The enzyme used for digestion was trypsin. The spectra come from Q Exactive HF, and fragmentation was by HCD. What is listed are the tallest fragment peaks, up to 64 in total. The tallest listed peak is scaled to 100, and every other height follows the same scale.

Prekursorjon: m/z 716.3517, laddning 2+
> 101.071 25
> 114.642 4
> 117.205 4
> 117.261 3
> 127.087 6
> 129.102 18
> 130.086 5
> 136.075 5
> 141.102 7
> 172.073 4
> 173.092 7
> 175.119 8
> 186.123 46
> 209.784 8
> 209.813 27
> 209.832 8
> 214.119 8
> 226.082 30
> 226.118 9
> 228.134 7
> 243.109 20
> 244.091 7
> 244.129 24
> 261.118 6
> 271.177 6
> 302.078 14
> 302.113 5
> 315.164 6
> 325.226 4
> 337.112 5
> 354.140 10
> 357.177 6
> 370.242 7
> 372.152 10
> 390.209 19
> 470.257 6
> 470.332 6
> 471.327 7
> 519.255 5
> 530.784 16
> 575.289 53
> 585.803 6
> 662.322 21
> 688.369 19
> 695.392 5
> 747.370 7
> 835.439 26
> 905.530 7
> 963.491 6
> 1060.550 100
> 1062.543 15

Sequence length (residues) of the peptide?
The peptide is 12 residues long.

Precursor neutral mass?
Computed: 1430.689 Da. Method: (m/z − 1.00728) × 2.

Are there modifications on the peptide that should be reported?
No modifications to list.

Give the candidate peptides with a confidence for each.
ENQPQFLGQSQR
Confidence in the match: confident, 99%

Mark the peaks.
175.119 is y1, 390.209 is y3, 575.289 is y5, 688.369 is y6, 835.439 is y7, 963.491 is y8, 1060.550 is y9, 530.784 is y9²⁺, 244.091 is b2, 372.152 is b3, 585.803 is y10-H2O²⁺, 226.082 is b2-H2O, 354.140 is b3-H2O, 226.118 is internal QP, 243.109 is internal NQ, 101.071 is Q immonium

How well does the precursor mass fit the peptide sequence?
m/z calculated: 716.3524. Resulting error: -1.0 ppm.

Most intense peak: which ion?
Peak m/z 1060.550 -> y9: the last 9 residues (PQFLGQSQR), charge 1+.